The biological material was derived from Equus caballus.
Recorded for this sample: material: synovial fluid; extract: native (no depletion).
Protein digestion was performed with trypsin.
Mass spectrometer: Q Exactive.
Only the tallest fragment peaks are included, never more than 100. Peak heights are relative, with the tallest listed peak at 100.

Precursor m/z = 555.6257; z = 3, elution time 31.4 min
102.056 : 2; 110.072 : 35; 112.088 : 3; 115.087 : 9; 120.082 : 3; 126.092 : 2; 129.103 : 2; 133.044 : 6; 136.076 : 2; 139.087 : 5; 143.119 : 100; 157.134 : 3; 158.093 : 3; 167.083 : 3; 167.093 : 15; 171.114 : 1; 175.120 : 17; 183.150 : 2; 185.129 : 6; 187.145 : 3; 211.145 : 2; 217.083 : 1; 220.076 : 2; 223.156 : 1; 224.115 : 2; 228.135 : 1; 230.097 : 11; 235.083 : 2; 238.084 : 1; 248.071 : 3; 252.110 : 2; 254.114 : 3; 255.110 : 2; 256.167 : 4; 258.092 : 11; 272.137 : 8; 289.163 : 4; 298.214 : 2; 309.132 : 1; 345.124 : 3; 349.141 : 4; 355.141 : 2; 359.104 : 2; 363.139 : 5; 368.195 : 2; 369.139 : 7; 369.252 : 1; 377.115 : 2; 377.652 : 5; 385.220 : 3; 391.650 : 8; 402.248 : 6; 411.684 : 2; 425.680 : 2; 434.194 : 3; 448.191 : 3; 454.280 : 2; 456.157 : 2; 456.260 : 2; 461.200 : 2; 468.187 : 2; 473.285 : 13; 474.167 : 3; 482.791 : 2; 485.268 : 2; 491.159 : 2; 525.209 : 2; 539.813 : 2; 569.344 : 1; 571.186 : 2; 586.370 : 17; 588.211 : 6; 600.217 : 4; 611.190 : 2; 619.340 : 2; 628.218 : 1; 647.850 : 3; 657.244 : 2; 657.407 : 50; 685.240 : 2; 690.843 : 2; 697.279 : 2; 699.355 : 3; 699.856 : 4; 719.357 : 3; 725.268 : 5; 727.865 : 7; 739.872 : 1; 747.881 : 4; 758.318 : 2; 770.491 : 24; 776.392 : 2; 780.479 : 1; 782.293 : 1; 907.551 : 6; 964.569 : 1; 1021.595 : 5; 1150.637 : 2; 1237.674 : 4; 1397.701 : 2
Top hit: [Carbamidomethyl]-LPC[Carbamidomethyl]SENHLALALNR
Est. probability: 0.85
Other contenders: none
Modifications: carbamidomethylation on the N-terminus and carbamidomethylation on C3; Formula: C70H117N23O22S; Precursor mass error: +5.3 ppm; Cleavages seen: 13 of 13; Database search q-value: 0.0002; Taxon: Equus caballus; Order not fixed by the main ion series: none
Labelled peaks: {"imm. E": 102.056, "imm. H": 110.072, "imm. R-NH3": 112.088, "imm. C(cam)": 133.044, "a1": 143.119, "int LA-CO": 157.134, "y1-NH3": 158.093, "b1": 171.114, "y1": 175.120, "int LA": 185.129, "int SE": 217.083, "int C[Carbamidomethyl]S-CO": 220.076, "int NH-CO": 224.115, "int LN": 228.135, "int PC[Carbamidomethyl]-CO": 230.097, "int C[Carbamidomethyl]S": 248.071, "int NH": 252.110, "int ALA": 256.167, "int PC[Carbamidomethyl]": 258.092, "y2-NH3": 272.137, "y2": 289.163, "int LAL": 298.214, "int PC[Carbamidomethyl]S": 345.124, "int C[Carbamidomethyl]SE-H2O": 359.104, "int LALA": 369.252, "int C[Carbamidomethyl]SE": 377.115, "y3-NH3": 385.220, "y3": 402.248, "b7++": 448.191, "y8++": 454.280, "y4-NH3": 456.260, "int SENH": 468.187, "y4": 473.285, "int PC[Carbamidomethyl]SE": 474.167, "int C[Carbamidomethyl]SEN": 491.159, "y5-NH3": 569.344, "y5": 586.370, "int PC[Carbamidomethyl]SEN": 588.211, "y11++": 619.340, "y6": 657.407, "y12-NH3++": 690.843, "y12++": 699.355, "y12++ 13C": 699.856, "int PC[Carbamidomethyl]SENH": 725.268, "y13++": 747.881, "b6": 758.318, "y7": 770.491, "y8": 907.551, "y9": 1021.595, "y10": 1150.637, "y11": 1237.674, "y12": 1397.701}